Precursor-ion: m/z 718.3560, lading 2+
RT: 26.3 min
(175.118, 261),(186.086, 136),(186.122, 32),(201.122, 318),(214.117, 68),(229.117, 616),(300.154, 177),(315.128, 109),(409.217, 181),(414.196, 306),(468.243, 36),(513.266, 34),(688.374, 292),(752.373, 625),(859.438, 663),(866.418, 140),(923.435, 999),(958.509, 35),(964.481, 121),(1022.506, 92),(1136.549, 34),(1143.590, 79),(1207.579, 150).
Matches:
#1 VEANVGNPM(+15.99)VAYR: 0.99
Elemental formula: C61H98N18O20S | Calculated monoisotopic mass: 1434.6925 Da | Precursor error: +3.4 ppm | Bonds covered: 8 of 12 | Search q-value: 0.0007 | Stretches of unproven order: V1-E2, P8-V10, A11-Y12
Annotated peaks: 175.12: y1, 409.22: y3, 752.37: y6, 866.42: y7, 923.44: y8, 1022.51: y9, 1136.55: y10, 1207.58: y11, 229.12: b2, 300.15: b3, 414.20: b4, 513.27: b5, 688.37: y6-CH4SO, 859.44: y8-CH4SO, 958.51: y9-CH4SO, 1143.59: y11-CH4SO, 201.12: a2, 186.09: int. AN, 186.12: int. NV-CO, 214.12: int. NV, 315.13: int. EAN

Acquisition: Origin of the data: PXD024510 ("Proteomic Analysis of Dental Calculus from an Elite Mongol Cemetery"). enzyme=trypsin. Spectrometer: Q Exactive.